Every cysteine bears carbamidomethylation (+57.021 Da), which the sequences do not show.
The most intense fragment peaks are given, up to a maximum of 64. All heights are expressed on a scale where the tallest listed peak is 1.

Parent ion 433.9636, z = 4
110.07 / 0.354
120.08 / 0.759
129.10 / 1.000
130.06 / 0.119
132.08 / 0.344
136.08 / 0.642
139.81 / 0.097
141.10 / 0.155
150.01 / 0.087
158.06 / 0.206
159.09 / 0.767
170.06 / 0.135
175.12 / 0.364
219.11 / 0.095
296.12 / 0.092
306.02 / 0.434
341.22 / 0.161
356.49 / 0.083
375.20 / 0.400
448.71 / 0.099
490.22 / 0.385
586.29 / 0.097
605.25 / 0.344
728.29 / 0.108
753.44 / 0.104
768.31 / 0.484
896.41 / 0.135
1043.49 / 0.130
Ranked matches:
  IWFDKFKYDDAER: confident, 99%
Calculated mass: 1731.8257 Da
Precursor error: -0.2 ppm
Intensity explained: 55%
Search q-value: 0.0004
Protein: Elongation factor 1-delta (EEF1D, P29692)
Measured neutral mass: 1731.825 Da
Assignments:
| m/z | ion |
|---|---|
| 120.08 | imm. F |
| 136.08 | imm. Y |
| 159.09 | imm. W |
| 175.12 | y1 |
| 375.20 | y3 |
| 448.71 | y7²⁺ |
| 490.22 | y4 |
| 586.29 | y9²⁺ |
| 605.25 | y5 |
| 768.31 | y6 |
| 896.41 | y7 |

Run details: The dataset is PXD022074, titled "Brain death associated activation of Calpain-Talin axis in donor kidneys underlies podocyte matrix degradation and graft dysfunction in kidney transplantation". Taxon: Homo sapiens. Recorded for this sample: run type: fraction series; material: kidney cortex biopsy, pooled; fraction: gel slice 16. Digestion enzyme: trypsin. For these measurements the instrument was Q Exactive HF.